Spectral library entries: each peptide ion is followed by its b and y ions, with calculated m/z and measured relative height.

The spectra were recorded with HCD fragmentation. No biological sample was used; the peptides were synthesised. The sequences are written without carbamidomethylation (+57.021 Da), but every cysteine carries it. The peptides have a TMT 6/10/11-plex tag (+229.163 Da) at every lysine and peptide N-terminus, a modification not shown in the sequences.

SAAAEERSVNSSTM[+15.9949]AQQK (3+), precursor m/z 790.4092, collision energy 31
376.276[6] <y1+>
504.334[3] <y2+>
632.393[3] <y3+>
659.356[11] <b5+>
703.430[3] <y4+>
788.399[3] <b6+>
791.414[100] <y12++>
855.936[11] <y13++>
1038.545[3] <y7+>

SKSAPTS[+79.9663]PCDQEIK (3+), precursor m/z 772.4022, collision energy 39
317.202[7] <b1+>
337.734[9] <b2++>
376.276[97] <y1+>
381.250[28] <b3++>
416.768[100] <b4++>
465.295[16] <b5++>
489.360[60] <y2+>
515.818[22] <b6++>
559.789[16] <y7++>
618.402[38] <y3+>
674.460[5] <b2+>
746.461[48] <y4+>
761.492[19] <b3+>
785.373[6] <b10++>
832.529[44] <b4+>
861.488[34] <y5+>
1021.519[24] <y6+>
1118.571[34] <y7+>

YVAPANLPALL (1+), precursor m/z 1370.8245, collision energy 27
393.234[7] <b1+>
413.276[9] <y4+>
492.302[14] <b2+>
526.360[2] <y5+>
563.339[45] <b3+>
660.392[3] <b4+>
731.429[11] <b5+>
808.493[21] <y8+>
845.472[32] <b6+>
879.530[9] <y9+>
958.556[100] <b7+>
978.598[2] <y10+>
1055.609[2] <b8+>
1126.646[9] <b9+>
1239.730[19] <b10+>

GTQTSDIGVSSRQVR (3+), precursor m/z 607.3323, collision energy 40
175.119[48] <y1+>
274.187[5] <y2+>
279.677[1] <y4++>
287.192[7] <b1+>
323.193[4] <y5++>
366.709[4] <y6++>
388.239[14] <b2+>
402.246[9] <y3+>
416.243[3] <y7++>
444.754[7] <y8++>
501.296[100] <y9++>
516.298[32] <b3+>
558.810[2] <y10++>
602.326[4] <y11++>
617.346[12] <b4+>
645.379[2] <y5+>
652.849[3] <y12++>
704.378[8] <b5+>
709.875[6] <b12++>
716.879[2] <y13++>
732.411[8] <y6+>
767.403[3] <y14++>
773.905[5] <b13++>
819.405[89] <b6+>
823.439[8] <b14++>
888.501[6] <y8+>
932.489[5] <b7+>
989.510[14] <b8+>
1001.585[4] <y9+>
1088.578[2] <b9+>
1203.644[1] <y11+>